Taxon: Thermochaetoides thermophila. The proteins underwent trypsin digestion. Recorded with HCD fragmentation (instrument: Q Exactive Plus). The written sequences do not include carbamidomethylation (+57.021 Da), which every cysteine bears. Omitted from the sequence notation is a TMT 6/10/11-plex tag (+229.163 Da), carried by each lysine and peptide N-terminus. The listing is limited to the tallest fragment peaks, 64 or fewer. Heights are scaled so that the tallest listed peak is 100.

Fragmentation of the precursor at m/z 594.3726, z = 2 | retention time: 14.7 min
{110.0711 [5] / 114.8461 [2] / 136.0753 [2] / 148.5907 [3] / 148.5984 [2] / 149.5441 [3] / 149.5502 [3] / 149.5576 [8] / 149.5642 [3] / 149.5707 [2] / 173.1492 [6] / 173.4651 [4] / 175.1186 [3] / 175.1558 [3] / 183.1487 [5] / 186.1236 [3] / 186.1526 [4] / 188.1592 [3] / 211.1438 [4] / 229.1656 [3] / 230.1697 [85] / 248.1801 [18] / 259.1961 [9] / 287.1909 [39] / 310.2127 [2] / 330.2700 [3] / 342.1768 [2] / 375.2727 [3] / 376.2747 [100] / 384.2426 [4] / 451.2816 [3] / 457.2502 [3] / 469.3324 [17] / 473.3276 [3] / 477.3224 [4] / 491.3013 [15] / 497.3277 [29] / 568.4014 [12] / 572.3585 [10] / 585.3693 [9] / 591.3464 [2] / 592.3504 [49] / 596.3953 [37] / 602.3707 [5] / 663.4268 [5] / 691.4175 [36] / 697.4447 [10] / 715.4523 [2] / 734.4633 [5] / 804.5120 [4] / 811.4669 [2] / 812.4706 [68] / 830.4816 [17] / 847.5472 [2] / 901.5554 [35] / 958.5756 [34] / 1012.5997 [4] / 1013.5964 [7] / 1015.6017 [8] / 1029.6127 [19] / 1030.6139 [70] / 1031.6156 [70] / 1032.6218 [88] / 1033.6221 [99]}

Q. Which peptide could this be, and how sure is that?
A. GPIVTDK
Probability: 0.99

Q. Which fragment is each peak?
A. internal PI-28 183.1487; internal PI 211.1438; cleaved tag 230.1697; a_1 259.1961; b_1 287.1909; internal PIV 310.2127; y_1 376.2747; b_2 384.2426; y_6(2+) 451.2816; a_3 469.3324; y_2 491.3013; b_3 497.3277; a_4 568.4014; parent-18(2+) 585.3693; y_3 592.3504; b_4 596.3953; y_4 691.4175; b_5 697.4447; b_6 812.4706; y_6 901.5554

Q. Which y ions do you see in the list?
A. y1, y2, y3, y4 and y6.